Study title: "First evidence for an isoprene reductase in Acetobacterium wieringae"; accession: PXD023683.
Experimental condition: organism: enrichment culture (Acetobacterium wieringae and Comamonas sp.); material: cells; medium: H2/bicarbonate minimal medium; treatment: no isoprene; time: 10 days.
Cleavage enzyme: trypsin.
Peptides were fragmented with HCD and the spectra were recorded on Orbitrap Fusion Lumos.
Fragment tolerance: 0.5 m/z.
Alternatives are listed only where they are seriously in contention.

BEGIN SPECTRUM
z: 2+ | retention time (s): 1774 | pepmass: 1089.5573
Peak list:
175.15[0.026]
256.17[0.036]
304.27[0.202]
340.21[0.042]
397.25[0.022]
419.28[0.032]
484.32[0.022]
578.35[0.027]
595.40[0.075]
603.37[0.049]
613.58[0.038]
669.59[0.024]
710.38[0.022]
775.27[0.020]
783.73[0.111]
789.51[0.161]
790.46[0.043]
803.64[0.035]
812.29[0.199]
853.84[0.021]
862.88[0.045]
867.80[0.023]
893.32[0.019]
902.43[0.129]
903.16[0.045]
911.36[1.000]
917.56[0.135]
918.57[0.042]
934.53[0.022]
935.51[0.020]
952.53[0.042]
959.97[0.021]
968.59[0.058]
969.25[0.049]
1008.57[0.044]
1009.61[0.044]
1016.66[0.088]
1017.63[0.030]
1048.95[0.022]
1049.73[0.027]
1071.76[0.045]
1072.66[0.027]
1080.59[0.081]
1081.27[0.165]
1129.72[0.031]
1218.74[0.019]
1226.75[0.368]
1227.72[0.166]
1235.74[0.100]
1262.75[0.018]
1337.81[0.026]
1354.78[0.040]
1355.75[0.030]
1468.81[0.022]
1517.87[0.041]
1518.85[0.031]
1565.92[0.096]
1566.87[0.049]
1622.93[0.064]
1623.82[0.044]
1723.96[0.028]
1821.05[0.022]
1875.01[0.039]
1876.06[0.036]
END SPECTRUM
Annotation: 175.15 y1, 304.27 y2, 340.21 b3-18, 419.28 y3, 595.40 b6-18, 603.37 y5, 710.38 b7, 783.73 y14(2+), 789.51 y7, 790.46 y7 isotope, 812.29 y15(2+), 902.43 y17-18(2+) or y17-17(2+), 911.36 y17(2+), 917.56 y8, 918.57 y8 isotope, 934.53 b9-18, 952.53 b9, 968.59 y18(2+), 1016.66 y9, 1017.63 y9 isotope, 1080.59 p-18(2+), 1129.72 y10, 1226.75 y11, 1227.72 y11 isotope, 1337.81 y12-17, 1354.78 y12, 1355.75 y12 isotope, 1468.81 y13, 1565.92 y14, 1566.87 y14 isotope, 1622.93 y15, 1623.82 y15 isotope, 1723.96 y16, 1821.05 y17, 1875.01 b18, 1876.06 b18 isotope
Suggested sequence: ELDPTGPNQPIVKGEAIDER
Estimated confidence: firm, 99%
PTMs: none
Bonds covered: 16 of 19
Observed mass: 2177.100 Da
Order not fixed by the main ion series: E1-L2, G14-E15, A16-I17